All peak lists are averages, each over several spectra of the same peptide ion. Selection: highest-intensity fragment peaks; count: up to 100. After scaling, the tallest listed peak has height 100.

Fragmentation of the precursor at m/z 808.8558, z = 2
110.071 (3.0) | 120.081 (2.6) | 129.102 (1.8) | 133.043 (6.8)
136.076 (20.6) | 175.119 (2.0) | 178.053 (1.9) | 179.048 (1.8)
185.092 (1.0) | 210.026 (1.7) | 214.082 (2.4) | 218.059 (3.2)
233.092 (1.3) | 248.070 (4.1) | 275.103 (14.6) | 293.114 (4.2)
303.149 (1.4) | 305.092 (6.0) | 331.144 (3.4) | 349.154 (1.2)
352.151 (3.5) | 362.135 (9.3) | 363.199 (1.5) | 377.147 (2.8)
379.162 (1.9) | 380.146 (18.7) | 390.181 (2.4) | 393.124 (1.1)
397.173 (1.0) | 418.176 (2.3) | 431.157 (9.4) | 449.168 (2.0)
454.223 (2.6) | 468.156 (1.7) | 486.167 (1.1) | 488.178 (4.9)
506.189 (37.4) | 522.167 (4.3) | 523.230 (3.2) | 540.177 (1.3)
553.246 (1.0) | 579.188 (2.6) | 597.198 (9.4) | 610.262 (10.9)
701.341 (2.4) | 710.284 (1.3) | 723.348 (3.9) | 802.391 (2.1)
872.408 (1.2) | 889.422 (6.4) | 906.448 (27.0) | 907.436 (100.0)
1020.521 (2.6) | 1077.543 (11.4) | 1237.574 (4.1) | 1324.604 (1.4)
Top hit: [Acetyl]-SYSC[Carbamidomethyl]GLPSLSC[Carbamidomethyl]RTS
How sure: 0.99
Could also be: n/a
Calculated monoisotopic mass: 1615.6970 Da; Intensity explained: 70%; Bonds covered: 9 of 13; Protein match: Keratin, type I cuticular Ha3-I (KRT33A, O76009); Location: 2-15; Organism: Homo sapiens
Annotated peaks:
y3 363.199
y4 523.230
y5 610.262
y6 723.348
y8 907.436
y8 2+ 454.223
y9 1020.521
y10 1077.543
y11 1237.574
y12 1324.604
b2 293.114
b3 380.146
b4 540.177
b5 597.198
b6 710.284
y8-H2O 889.422
b2-H2O 275.103
b3-H2O 362.135
b4-H2O 522.167
b5-H2O 579.188
a3 352.151
internal PS 185.092
internal C[Carbamidomethyl]G 218.059
internal SC[Carbamidomethyl] 248.070
internal SC[Carbamidomethyl]G 305.092
internal C[Carbamidomethyl]GL 331.144
internal SC[Carbamidomethyl]GL 418.176
internal YSC[Carbamidomethyl]G 468.156
internal PSLSC[Carbamidomethyl]R 701.341
immonium C(cam) 133.043
immonium Y 136.076

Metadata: The analysed material came from Homo sapiens. The fragmentation method was HCD.